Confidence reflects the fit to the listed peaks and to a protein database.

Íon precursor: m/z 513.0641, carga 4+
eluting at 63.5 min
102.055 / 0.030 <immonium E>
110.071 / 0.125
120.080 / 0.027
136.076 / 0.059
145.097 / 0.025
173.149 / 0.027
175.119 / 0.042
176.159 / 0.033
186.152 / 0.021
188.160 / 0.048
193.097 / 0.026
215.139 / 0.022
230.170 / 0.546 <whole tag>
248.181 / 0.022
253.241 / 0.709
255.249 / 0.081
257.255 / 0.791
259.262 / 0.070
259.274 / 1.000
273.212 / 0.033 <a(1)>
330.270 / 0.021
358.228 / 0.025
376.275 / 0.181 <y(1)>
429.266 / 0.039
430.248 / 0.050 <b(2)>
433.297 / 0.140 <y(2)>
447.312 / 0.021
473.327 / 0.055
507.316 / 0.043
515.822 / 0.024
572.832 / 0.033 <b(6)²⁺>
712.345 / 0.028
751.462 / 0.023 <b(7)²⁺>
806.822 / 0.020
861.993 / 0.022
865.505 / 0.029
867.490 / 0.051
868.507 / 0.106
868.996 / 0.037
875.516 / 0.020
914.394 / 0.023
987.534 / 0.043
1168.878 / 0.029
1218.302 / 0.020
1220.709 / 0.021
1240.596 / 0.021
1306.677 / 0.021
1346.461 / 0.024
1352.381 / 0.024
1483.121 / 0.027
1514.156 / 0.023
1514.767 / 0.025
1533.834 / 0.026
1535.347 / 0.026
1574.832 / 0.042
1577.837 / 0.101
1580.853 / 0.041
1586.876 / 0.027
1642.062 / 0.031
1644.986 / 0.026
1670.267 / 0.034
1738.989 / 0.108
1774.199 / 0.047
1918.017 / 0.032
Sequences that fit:
1. (tmt)-AEIK(tmt)EDK(tmt)DGK(tmt)	0.90
Modifications: a TMT 6/10/11-plex tag on the N-terminus, a TMT 6/10/11-plex tag on K4, a TMT 6/10/11-plex tag on K7 and a TMT 6/10/11-plex tag on K10
Calculated mass: 2048.2289 Da
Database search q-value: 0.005
From protein: RRM domain-containing protein (MGAL_10B088761, A0A8B6H7K9)
Position in protein: 228-237

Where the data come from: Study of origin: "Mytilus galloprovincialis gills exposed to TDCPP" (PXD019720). Species of origin: Mytilus galloprovincialis. Recorded for this sample: run type: fraction series; material: gills; mixed conditions: control, solvent control (acetone) and TDCPP 10 µg/L at 7 and 28 days; extract: high pH reversed-phase peptide fraction; fraction: fraction 5. Proteins were digested with trypsin. Instrument | LTQ Orbitrap Elite.